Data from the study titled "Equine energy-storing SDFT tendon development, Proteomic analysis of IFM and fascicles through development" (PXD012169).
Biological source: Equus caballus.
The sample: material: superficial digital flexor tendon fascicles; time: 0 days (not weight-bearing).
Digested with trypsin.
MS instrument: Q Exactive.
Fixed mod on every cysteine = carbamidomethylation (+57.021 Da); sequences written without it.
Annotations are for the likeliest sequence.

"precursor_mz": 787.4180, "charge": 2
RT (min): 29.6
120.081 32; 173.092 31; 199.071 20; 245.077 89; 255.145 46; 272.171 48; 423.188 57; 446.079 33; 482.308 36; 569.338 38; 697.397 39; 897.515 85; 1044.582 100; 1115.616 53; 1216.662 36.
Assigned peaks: [(120.08, "Imm-F"), (173.09, "int. TA"), (245.08, "b2"), (255.15, "y2-NH3"), (272.17, "y2"), (482.31, "y4"), (569.34, "y5"), (697.40, "y6"), (897.52, "y8"), (1044.58, "y9"), (1115.62, "y10"), (1216.66, "y11")]
Ranked matches:
  EDLTAFSLQSPLPR (99%)
Monoisotopic mass: 1572.8148 Da; Error: +4.2 ppm; Explained intensity: 85%; Bonds covered: 9 of 13; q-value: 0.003; Protein's organism: Equus caballus; Observed mass: 1572.821 Da